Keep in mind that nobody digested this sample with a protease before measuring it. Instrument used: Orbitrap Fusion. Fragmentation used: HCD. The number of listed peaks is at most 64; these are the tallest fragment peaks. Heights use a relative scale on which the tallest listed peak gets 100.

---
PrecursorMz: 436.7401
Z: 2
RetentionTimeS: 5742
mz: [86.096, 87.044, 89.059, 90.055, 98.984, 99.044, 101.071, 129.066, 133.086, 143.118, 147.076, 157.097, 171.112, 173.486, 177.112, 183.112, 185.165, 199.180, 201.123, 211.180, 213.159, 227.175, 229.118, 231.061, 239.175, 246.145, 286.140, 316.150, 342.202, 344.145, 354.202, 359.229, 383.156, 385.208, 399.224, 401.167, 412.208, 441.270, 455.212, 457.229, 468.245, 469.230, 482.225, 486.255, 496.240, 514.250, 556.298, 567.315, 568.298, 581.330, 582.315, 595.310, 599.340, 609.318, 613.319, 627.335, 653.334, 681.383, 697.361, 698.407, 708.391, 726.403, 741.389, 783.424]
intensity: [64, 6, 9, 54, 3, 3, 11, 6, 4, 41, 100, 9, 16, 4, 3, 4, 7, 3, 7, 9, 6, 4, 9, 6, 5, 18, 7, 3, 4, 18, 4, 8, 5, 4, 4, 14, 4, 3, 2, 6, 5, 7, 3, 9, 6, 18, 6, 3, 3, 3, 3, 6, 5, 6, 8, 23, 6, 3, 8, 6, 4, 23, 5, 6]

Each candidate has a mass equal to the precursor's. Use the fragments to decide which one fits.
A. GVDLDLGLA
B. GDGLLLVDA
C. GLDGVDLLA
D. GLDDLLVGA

Choice D (GLDDLLVGA). Ion types: b and y; matched: 5 for A, 2 for B, 4 for C and 11 for D.

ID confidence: almost certain
Annotation:
y1	90.055
y2	147.076
y3	246.145
y4	359.229
b2	171.112
b3	286.140
b4	401.167
b5	514.250
b6	627.335
b7	726.403
b8	783.424
y2-18	129.066
b4-18	383.156
b5-18	496.240
b6-18	609.318
b7-18	708.391
a2	143.118
a5	486.255
a6	599.340
a7	698.407
internal VG	157.097
internal LV-28	185.165
internal LL-28	199.180
internal LD-28	201.123
internal LV	213.159
internal LL	227.175
internal LD	229.118
internal DD	231.061
internal DLL	342.202
internal LDD	344.145
internal DLLV	441.270
internal LDDL	457.229
Imm-L/I	86.096